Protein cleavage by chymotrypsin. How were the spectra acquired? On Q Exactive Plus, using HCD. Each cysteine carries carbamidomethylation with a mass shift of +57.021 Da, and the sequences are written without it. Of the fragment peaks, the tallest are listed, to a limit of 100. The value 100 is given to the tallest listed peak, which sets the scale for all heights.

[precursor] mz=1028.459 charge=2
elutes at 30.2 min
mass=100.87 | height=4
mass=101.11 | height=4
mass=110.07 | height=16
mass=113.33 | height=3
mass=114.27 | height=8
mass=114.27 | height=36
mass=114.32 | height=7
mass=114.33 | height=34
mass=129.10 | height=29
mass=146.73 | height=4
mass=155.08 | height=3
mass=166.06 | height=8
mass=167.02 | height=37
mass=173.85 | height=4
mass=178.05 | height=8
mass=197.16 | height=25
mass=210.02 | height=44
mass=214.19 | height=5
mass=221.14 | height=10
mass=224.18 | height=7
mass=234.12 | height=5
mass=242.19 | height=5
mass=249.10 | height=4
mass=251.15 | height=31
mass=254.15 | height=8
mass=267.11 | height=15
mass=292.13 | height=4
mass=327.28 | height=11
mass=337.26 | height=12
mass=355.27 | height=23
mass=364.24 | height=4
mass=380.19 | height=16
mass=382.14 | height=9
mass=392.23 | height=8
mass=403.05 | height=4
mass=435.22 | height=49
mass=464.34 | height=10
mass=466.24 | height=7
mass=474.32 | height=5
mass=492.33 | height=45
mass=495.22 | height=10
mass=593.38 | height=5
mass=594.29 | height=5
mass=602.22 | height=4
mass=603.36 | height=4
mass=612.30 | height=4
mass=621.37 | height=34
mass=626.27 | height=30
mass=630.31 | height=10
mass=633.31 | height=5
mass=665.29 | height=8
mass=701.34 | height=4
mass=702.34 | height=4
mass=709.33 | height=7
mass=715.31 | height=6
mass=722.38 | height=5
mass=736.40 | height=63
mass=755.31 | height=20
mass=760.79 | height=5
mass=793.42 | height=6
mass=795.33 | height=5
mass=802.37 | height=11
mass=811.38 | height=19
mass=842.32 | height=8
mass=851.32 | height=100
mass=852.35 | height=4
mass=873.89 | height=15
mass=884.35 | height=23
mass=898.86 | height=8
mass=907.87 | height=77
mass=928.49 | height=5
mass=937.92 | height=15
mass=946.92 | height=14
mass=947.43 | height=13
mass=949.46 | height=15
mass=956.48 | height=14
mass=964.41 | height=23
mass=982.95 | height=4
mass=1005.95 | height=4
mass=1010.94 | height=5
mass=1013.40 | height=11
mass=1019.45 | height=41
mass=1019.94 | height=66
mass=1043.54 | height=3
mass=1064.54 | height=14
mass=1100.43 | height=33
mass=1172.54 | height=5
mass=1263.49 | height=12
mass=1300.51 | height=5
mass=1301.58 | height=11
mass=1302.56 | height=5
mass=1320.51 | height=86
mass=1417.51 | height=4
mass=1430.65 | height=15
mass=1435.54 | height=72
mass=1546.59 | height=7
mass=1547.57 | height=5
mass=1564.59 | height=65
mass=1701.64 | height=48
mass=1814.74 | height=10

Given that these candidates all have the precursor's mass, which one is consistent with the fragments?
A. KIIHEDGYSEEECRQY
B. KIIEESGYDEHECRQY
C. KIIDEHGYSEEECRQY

Option A. Matched b and y ions: 26 for A, 14 for B and 23 for C.

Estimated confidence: 0.99
Peak identities: 466.24 = y3, 626.27 = y4, 755.31 = y5, 884.35 = y6, 1013.40 = y7, 1100.43 = y8, 1263.49 = y9, 1320.51 = y10, 1435.54 = y11, 1564.59 = y12, 1701.64 = y13, 851.32 = y13++, 1814.74 = y14, 907.87 = y14++, 964.41 = y15++, 242.19 = b2, 355.27 = b3, 492.33 = b4, 621.37 = b5, 736.40 = b6, 793.42 = b7, 956.48 = b8, 1172.54 = b10, 1430.65 = b12, 873.89 = b14++, 937.92 = b15++, 292.13 = y2-H2O, 1546.59 = y12-H2O, 1547.57 = y12-NH3, 842.32 = y13-H2O++, 898.86 = y14-H2O++, 224.18 = b2-H2O, 337.26 = b3-H2O, 474.32 = b4-H2O, 603.36 = b5-H2O, 101.11 = a1, 214.19 = a2, 327.28 = a3, 464.34 = a4, 593.38 = a5, 928.49 = a8, 1019.45 = parent-H2O++, 1019.94 = parent-NH3++, 249.10 = internal HE-H2O, 251.15 = internal IH, 267.11 = internal HE, 364.24 = internal IIH, 380.19 = internal IHE, 382.14 = internal HED, 495.22 = internal IHED, 110.07 = imm. H